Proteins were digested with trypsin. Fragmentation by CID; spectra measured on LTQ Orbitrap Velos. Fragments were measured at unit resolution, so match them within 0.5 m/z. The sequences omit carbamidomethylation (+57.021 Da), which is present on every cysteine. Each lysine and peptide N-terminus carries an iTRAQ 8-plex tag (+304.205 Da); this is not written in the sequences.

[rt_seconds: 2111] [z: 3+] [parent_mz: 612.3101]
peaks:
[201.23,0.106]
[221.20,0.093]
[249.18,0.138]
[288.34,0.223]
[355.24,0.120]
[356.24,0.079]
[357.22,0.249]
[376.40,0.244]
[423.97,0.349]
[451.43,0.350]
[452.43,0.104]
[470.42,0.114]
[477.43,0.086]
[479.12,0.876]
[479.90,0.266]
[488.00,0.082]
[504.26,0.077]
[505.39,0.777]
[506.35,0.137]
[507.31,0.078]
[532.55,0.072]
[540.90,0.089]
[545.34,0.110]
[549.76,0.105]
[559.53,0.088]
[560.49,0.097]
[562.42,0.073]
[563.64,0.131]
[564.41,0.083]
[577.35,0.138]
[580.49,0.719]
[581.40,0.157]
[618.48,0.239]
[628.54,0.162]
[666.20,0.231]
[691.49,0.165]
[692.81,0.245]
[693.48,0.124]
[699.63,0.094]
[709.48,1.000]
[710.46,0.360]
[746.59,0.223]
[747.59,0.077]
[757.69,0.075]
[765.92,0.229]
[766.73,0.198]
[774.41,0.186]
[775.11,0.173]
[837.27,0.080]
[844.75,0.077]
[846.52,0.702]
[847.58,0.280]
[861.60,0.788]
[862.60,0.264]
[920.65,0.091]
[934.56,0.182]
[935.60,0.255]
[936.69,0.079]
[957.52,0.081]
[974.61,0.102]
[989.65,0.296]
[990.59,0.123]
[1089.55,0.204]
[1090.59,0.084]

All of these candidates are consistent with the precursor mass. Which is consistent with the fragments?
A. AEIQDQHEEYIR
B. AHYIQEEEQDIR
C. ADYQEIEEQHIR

Pick A, AEIQDQHEEYIR. In terms of matched b and y ions, the counts are 22 for A, 4 for B and 3 for C.

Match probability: 0.99
Interpreted peaks: 709.48 = y5+; 861.60 = b5+; 505.39 = b2+; 580.49 = y4+; 846.52 = y6+; 710.46 = y5+ isotope; 451.43 = y3+; 423.97 = y6++; 989.65 = b6+; 847.58 = y6+ isotope; 862.60 = b5+ isotope; 692.81 = b9++; 376.40 = b1+; 618.48 = b3+; 666.20 = y10++; 746.59 = b4+; 288.34 = y2+; 1089.55 = y8+; 774.41 = b10++; 691.49 = y5-H2O+; 628.54 = b8++; 581.40 = y4+ isotope; 506.35 = b2+ isotope; 990.59 = b6+ isotope; 545.34 = y8++; 452.43 = y3+ isotope; 974.61 = y7+; 477.43 = a2+; 1090.59 = y8+ isotope; 488.00 = y7++; 957.52 = y7-NH3+; 747.59 = b4+ isotope; 562.42 = y4-H2O+